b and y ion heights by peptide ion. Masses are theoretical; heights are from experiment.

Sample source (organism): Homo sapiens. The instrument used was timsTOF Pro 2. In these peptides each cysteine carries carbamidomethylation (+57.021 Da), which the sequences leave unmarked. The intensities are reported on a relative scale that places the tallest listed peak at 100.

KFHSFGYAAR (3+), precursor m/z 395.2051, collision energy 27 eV
246.1561,"13" <y2>
317.1932,"63" <y3>
413.2296,"28" <b3>
480.2565,"49" <y4>
528.2565,"18" <y9 2+>
537.2780,"100" <y5>
647.3300,"19" <b5>
684.3464,"67" <y6>
704.3515,"11" <b6>
771.3784,"41" <y7>
867.4148,"18" <b7>

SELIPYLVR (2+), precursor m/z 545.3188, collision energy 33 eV
217.0819,"47" <b2>
330.1660,"52" <b3>
387.2714,"17" <y3>
443.2500,"21" <b4>
550.3348,"29" <y4>
647.3875,"100" <y5>
703.3661,"31" <b6>
760.4716,"22" <y6>
873.5557,"30" <y7>

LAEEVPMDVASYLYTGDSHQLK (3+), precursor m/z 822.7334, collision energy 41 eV
443.2137,"100" <b4>
443.2249,"30" <y8 2+>
542.2820,"80" <b5>
581.2986,"48" <y10 2+>
612.3464,"55" <y5>
639.3348,"54" <b6>
727.3734,"30" <y6>
741.8648,"53" <y13 2+>
770.3753,"42" <b7>
784.3948,"75" <y7>
791.3990,"48" <y14 2+>
885.4022,"33" <b8>
885.4424,"24" <y8>
914.4327,"36" <y16 2+>
962.9591,"48" <y17 2+>
984.4706,"56" <b9>
1012.4933,"33" <y18 2+>
1048.5059,"32" <y9>
1077.0146,"30" <y19 2+>
1141.5359,"17" <y20 2+>
1142.5398,"56" <b11>
1161.5898,"6" <y10>
1305.6031,"14" <b12>
1324.6532,"7" <y11>
1411.6852,"34" <y12>
1482.7223,"35" <y13>

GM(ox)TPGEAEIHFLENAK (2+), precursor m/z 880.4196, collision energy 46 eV
306.1118,"72" <b3>
332.1928,"70" <y3>
461.2354,"58" <y4>
574.3195,"28" <y5>
660.2657,"52" <b7>
721.3879,"56" <y6>
789.3083,"72" <b8>
858.4468,"71" <y7>
902.3924,"10" <b9>
971.5309,"11" <y8>
1039.4513,"100" <b10>
1100.5735,"26" <y9>
1171.6106,"56" <y10>
1186.5198,"96" <b11>
1299.6038,"24" <b12>
1300.6532,"41" <y11>
1357.6747,"10" <y12>
1454.7274,"77" <y13>
1542.6893,"21" <b14>

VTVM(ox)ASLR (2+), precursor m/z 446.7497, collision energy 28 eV
288.2030,"35" <y2>
375.2350,"43" <y3>
446.2722,"22" <y4>
593.3076,"100" <y5>
692.3760,"84" <y6>
793.4236,"96" <y7>

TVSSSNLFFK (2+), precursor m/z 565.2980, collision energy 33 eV
294.1812,"34" <y2>
441.2496,"69" <y3>
554.3337,"47" <y4>
668.3766,"78" <y5>
689.3464,"55" <b7>
755.4086,"64" <y6>
842.4407,"33" <y7>
929.4727,"100" <y8>

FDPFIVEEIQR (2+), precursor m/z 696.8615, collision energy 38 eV
263.1026,"100" <b2>
303.1775,"53" <y2>
360.1554,"42" <b3>
507.2238,"73" <b4>
545.3042,"57" <y4>
620.3079,"37" <b5>
674.3468,"65" <y5>
719.3763,"34" <b6>
773.4152,"96" <y6>
886.4993,"43" <y7>
977.4615,"48" <b8>
1033.5676,"35" <y8>
1090.5455,"48" <b9>
1130.6205,"32" <y9>
1245.6473,"8" <y10>

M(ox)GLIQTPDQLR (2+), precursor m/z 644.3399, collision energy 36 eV
318.1482,"45" <b3>
431.2323,"94" <b4>
628.3413,"100" <y5>
660.3385,"69" <b6>
729.3890,"80" <y6>
857.4476,"65" <y7>
970.5316,"58" <y8>
1083.6157,"70" <y9>